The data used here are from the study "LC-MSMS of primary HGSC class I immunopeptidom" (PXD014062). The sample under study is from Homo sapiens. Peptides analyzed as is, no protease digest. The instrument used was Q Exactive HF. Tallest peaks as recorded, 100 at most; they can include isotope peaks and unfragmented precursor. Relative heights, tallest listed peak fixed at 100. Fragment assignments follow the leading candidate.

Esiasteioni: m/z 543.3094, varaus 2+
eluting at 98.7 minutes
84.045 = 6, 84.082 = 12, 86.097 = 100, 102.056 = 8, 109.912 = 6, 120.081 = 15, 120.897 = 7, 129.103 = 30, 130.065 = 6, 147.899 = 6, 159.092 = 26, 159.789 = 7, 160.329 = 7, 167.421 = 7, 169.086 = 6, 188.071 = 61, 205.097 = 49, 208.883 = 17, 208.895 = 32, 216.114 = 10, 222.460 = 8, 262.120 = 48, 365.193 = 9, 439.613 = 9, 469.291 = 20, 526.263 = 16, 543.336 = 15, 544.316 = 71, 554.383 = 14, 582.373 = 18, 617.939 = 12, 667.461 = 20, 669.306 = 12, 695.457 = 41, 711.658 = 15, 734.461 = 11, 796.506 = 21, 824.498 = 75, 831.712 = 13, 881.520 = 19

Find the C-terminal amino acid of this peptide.
Tryptophan, written W.

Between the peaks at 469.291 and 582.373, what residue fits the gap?
Taking the difference yields 113.082, in agreement with leucine or isoleucine (L/I), residue mass 113.084.

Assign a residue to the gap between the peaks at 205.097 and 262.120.
A difference of 57.023 is observed; it matches glycine (G), residue mass 57.021.

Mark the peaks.
205.097: y1 +W | 262.120: y2 +G | 469.291: b4 | 582.373: b5 +I | 695.457: b6 +L | 824.498: b7 +E | 881.520: b8 +G | 667.461: a6 | 796.506: a7 | 84.045: imm(E-H2O) | 86.097: imm(L/I) | 102.056: imm(E) | 159.092: imm(W)

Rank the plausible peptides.
ARIQILEGW
Posterior probability: 99%

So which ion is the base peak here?
At m/z 86.097: imm(L/I), corresponding to the immonium ion of leucine or isoleucine.

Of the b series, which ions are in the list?
b4, b5, b6, b7 and b8.

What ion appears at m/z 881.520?
The m/z 881.520 peak is b8, meaning the first 8 residues (ARIQILEG), charge 1+.